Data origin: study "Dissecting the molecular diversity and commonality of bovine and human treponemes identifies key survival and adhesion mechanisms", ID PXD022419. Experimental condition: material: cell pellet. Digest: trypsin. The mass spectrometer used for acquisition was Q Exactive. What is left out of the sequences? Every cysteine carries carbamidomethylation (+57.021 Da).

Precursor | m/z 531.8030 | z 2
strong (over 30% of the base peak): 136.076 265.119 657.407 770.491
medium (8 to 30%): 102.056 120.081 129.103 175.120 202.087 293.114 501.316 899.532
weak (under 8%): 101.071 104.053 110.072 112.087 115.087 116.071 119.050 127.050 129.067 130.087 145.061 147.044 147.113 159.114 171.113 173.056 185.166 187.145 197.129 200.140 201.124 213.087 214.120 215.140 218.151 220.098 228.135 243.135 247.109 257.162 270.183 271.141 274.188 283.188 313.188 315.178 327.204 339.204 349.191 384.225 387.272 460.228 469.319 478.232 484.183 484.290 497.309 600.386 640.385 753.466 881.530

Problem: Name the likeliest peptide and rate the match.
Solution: YELGVNIVR
ID confidence: confident

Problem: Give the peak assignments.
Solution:
136.076: imm. Y
770.491: y7
265.119: a2
657.407: y6
293.114: b2
175.120: y1
501.316: y4
899.532: y8
102.056: imm. E
271.141: internal-GVN
384.225: internal-LGVN
200.140: internal-NI-CO
257.162: y2-NH3
600.386: y5
215.140: internal-EL-CO
228.135: internal-NI
484.290: y4-NH3
387.272: y3
274.188: y2
881.530: y8-H2O
214.120: internal-VN
112.087: imm. R-NH3
243.135: internal-EL
270.183: internal-LGV
327.204: internal-VNI
753.466: y7-NH3
171.113: internal-LG
640.385: y6-NH3

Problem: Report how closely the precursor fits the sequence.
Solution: Using the theoretical m/z of 531.8007, one obtains an error of +4.2 ppm.

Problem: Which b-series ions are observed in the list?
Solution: b2.

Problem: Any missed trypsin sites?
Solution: It has none.

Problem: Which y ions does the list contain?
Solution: y1, y2, y3, y4, y5, y6, y7 and y8.